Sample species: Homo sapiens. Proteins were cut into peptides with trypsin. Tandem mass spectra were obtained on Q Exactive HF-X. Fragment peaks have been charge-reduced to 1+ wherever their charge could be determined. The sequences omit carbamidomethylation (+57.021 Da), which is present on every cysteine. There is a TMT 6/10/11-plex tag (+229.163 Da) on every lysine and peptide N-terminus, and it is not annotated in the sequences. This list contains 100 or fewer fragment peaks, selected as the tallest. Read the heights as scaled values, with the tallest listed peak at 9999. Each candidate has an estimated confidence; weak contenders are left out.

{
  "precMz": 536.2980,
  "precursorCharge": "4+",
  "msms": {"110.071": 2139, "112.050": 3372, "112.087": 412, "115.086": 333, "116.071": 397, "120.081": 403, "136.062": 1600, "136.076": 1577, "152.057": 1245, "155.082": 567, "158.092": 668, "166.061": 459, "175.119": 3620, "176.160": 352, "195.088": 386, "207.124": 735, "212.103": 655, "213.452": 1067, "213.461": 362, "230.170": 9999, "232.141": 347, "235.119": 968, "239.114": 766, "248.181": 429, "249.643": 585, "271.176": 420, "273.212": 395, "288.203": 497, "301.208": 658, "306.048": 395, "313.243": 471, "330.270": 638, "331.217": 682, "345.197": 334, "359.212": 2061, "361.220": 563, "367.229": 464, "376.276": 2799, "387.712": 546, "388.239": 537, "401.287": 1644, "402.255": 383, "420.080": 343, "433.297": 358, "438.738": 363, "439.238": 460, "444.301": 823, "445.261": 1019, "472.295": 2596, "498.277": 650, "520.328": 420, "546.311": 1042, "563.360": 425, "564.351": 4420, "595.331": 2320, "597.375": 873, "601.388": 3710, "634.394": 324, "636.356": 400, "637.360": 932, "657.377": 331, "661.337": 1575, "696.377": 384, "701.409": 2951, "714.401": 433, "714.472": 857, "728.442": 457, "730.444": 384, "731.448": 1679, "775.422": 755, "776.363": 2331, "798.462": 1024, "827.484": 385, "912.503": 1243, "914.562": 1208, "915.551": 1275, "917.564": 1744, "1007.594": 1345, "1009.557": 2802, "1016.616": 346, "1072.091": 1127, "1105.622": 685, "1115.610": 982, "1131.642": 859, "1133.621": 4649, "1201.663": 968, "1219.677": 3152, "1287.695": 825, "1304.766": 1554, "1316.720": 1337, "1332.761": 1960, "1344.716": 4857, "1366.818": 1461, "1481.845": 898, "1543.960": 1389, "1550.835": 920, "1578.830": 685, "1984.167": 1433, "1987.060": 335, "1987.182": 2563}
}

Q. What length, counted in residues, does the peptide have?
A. The peptide is 16 residues long.

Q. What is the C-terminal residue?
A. Arginine, written R.

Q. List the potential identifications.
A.
1) ASGTN[Deamidated]DKPGGPHYILR (very high, 99%)

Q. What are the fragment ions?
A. 110.071 Imm-H, 112.087 Imm-R-NH3, 136.076 Imm-Y, 158.092 y1-NH3, 175.119 y1, 212.103 internal-PGG, 230.170 tag ion, 271.176 y2-NH3, 273.212 a1, 288.203 y2, 301.208 b1, 388.239 b2, 401.287 y3, 445.261 b3, 546.311 b4, 564.351 y4, 661.337 b5, 701.409 y5, 776.363 b6, 798.462 y6, 912.503 y8, 1009.557 y9, 1105.622 a7, 1115.610 b7-H2O, 1133.621 b7, 1287.695 b9, 1316.720 a10, 1344.716 b10, 1366.818 y10, 1481.845 y11, 1550.835 a12, 1578.830 b12

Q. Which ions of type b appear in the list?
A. b1, b2, b3, b4, b5, b6, b7, b9, b10 and b12.

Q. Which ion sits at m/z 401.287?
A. The peak at m/z 401.287 comes from y3, that is, the last 3 residues (ILR), charge 1+.